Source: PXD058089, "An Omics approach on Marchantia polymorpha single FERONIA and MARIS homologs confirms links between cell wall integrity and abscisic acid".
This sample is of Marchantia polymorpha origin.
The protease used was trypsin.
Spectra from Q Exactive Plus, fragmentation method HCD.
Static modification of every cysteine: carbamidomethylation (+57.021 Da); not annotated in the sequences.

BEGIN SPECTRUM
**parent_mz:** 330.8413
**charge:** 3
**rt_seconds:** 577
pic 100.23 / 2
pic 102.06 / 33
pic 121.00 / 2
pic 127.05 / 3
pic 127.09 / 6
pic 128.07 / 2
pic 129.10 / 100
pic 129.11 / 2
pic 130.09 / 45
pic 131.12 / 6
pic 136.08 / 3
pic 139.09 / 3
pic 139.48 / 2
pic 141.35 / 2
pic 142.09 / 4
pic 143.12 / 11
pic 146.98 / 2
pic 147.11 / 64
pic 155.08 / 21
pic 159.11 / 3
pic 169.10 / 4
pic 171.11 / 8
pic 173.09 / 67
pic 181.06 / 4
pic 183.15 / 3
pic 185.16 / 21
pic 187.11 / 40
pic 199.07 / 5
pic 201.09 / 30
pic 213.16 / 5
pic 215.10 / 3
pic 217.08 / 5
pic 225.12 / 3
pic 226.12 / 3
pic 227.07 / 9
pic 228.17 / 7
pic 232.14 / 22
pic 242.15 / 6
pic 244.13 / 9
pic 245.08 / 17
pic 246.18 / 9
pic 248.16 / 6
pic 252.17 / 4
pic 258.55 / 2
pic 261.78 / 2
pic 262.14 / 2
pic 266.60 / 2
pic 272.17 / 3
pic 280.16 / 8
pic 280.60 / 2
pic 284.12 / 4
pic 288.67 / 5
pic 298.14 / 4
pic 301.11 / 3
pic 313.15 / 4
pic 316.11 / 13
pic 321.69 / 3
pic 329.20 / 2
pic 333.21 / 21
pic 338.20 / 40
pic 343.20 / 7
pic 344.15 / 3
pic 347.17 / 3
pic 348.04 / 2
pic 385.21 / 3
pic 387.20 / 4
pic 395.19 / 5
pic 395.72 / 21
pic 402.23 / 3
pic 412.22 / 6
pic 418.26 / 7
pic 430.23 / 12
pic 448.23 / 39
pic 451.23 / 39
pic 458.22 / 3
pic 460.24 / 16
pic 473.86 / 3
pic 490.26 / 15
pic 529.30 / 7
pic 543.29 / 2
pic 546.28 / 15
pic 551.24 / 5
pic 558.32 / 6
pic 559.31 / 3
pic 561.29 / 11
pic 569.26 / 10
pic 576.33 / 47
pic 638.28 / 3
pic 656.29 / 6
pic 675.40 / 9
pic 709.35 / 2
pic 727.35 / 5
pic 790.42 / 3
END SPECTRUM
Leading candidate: AEDVKDSVK
Certainty: secure, 99%
Runners-up: none close
PTMs: none; Intensity explained: 67%; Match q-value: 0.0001
Interpreted peaks: 147.11 y1, 246.18 y2, 333.21 y3, 576.33 y5, 288.67 y5^2, 675.40 y6, 338.20 y6^2, 790.42 y7, 395.72 y7^2, 460.24 y8^2, 201.09 b2, 316.11 b3, 129.10 y1-18, 130.09 y1-17, 228.17 y2-18, 430.23 y4-18, 558.32 y5-18, 559.31 y5-17, 280.16 y5-17^2, 329.20 y6-18^2, 387.20 y7-17^2, 451.23 y8-18^2, 173.09 a2, 159.11 int. SV-28, 169.10 int. SV-18, 187.11 int. SV, 215.10 int. DV, 217.08 int. ED-28, 227.07 int. ED-18, 244.13 int. KD, 245.08 int. ED, 343.20 int. DVK, 344.15 int. EDV, 458.22 int. DVKD, 102.06 immonium E